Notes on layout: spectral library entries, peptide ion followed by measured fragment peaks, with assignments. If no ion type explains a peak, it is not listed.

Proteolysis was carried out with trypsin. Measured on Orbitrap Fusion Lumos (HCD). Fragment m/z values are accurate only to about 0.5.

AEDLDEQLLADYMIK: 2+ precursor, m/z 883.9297
(173.05,22) = a2,(201.05,49) = b2,(260.16,20) = y2,(316.16,100) = b3,(391.25,17) = y3
(401.20,13) = a4,(429.26,10) = b4,(526.24,9) = b5-H2O,(544.27,16) = b5,(554.37,38) = y4
(555.30,11) = y4 13C,(652.30,9) = y5-NH3,(655.40,11) = b6-H2O,(669.38,30) = y5,(673.30,10) = b6
(740.40,59) = y6,(741.37,22) = y6 13C,(784.33,7) = b7-NH3,(835.55,9) = y7-H2O,(853.46,73) = y7
(854.46,21) = y7 13C,(914.47,15) = b8,(966.55,42) = y8,(967.50,15) = y8 13C,(1077.66,23) = y9-NH3
(1078.67,8) = y9-NH3 13C,(1094.57,27) = y9,(1095.60,13) = y9 13C,(1205.67,9) = y10-H2O,(1223.69,32) = y10
(1224.64,17) = y10 13C,(1338.69,54) = y11,(1339.74,30) = y11 13C,(1451.89,8) = y12,(1566.87,13) = y13
(1567.89,8) = y13 13C
Match confidence: confident, 99%

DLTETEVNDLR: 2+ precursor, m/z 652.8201
(175.19,7) = y1,(201.22,62) = a2,(229.22,26) = b2,(288.25,43) = y2,(312.24,18) = b3-H2O
(330.23,13) = b3,(403.31,4) = y3,(441.31,9) = b4-H2O,(459.31,3) = b4,(517.37,22) = y4
(518.35,4) = y4 13C,(530.03,13) = y9-H2O^2,(542.33,5) = b5-H2O,(560.34,3) = b5,(616.46,37) = y5
(617.42,9) = y5 13C,(671.36,3) = b6-H2O,(727.46,4) = y6-H2O,(745.51,39) = y6,(746.46,11) = y6 13C
(828.52,4) = y7-H2O,(829.46,4) = y7-NH3,(846.55,100) = y7,(847.54,39) = y7 13C,(957.51,11) = y8-H2O
(975.51,53) = y8,(976.47,23) = y8 13C,(1058.57,7) = y9-H2O,(1076.61,53) = y9,(1077.61,27) = y9 13C
Match confidence: confident, 99%

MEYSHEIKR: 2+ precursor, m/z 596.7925
(175.15,19) = y1,(233.06,30) = a2,(261.11,49) = b2,(303.27,10) = y2,(341.83,25) = y5^2
(385.45,24) = y6^2,(416.33,18) = y3,(417.32,3) = y3 13C,(424.22,8) = b3,(458.03,8) = y7-H2O^2
(466.97,100) = y7^2,(511.26,5) = b4,(522.50,31) = y8-H2O^2,(531.47,43) = y8^2,(545.43,33) = y4
(546.37,7) = y4 13C,(588.16,24) = prec-H2O^2,(620.32,6) = a5,(630.32,8) = b5-H2O,(648.29,5) = b5
(682.47,40) = y5,(683.44,13) = y5 13C,(751.46,4) = y6-H2O,(759.38,4) = b6-H2O,(769.50,66) = y6
(770.48,29) = y6 13C,(777.40,14) = b6,(778.40,5) = b6 13C,(890.51,7) = b7,(914.60,4) = y7-H2O
(915.54,6) = y7-NH3,(932.54,86) = y7,(933.50,43) = y7 13C,(1018.55,4) = b8,(1061.58,27) = y8
(1062.61,17) = y8 13C
Match confidence: confident, 99%

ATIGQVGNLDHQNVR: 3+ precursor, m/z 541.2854
(173.09,10) = b2,(175.11,4) = y1,(268.15,8) = b3-H2O,(388.30,4) = y3,(441.36,4) = y7^2
(516.41,6) = y4,(517.43,2) = y4 13C,(526.99,38) = y9^2,(552.30,2) = b6-H2O,(576.52,42) = y10^2
(631.72,17) = y11-H2O^2 or y11-NH3^2,(640.55,7) = y11^2,(653.38,17) = y5,(654.34,5) = y5 13C,(669.12,100) = y12^2
(725.63,31) = y13^2,(768.41,13) = y6,(769.45,6) = y6 13C,(836.43,11) = b9-H2O,(881.49,6) = y7
(882.44,2) = y7 13C,(995.47,5) = y8,(996.56,3) = y8 13C,(1035.51,2) = y9-NH3,(1052.52,24) = y9
(1053.55,12) = y9 13C,(1151.60,7) = y10,(1152.61,4) = y10 13C
Match confidence: confident, 99%